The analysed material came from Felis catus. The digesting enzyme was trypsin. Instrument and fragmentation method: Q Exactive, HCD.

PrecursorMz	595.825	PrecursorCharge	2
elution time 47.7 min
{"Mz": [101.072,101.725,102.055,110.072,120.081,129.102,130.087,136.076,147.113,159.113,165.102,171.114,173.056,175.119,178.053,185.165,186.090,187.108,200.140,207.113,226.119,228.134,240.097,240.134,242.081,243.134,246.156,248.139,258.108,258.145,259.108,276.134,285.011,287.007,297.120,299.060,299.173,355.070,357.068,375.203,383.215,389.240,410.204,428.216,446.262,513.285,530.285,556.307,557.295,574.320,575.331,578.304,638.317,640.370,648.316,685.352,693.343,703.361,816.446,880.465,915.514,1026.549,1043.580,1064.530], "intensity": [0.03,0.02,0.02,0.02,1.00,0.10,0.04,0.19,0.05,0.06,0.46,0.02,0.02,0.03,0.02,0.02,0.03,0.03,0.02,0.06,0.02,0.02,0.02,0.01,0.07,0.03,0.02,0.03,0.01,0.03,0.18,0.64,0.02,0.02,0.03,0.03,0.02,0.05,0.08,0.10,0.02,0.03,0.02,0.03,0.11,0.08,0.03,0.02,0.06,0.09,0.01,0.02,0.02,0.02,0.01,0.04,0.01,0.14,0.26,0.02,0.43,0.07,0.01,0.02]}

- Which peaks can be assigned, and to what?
  y1 147.113 | y3 389.240 | y4 446.262 | y5 574.320 | y6 703.361 | y7 816.446 | y8 915.514 | y9 1043.580 | b2 276.134 | b3 375.203 | y1-H2O 129.102 | y1-NH3 130.087 | y2-H2O 258.145 | y5-H2O 556.307 | y5-NH3 557.295 | y6-H2O 685.352 | y9-NH3 1026.549 | y9-H2O++ 513.285 | b2-NH3 259.108 | a2 248.139 | int. GL 171.114 | int. QV-CO 200.140 | int. QV 228.134 | int. EQ-H2O 240.097 | int. LE 243.134 | int. EQ 258.108 | int. QGL 299.173 | int. LEQG 428.216 | imm Q 101.072 | imm E 102.055 | imm F 120.081

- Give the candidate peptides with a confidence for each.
  FQVLEQGLEK [confident, 99%]

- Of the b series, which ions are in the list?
  b2 and b3.

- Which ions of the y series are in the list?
  y1, y3, y4, y5, y6, y7, y8 and y9.

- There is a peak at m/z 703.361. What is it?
  You are looking at y6 at m/z 703.361, which corresponds to the last 6 residues (EQGLEK), charge 1+.

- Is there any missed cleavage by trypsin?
  Missed cleavages: none.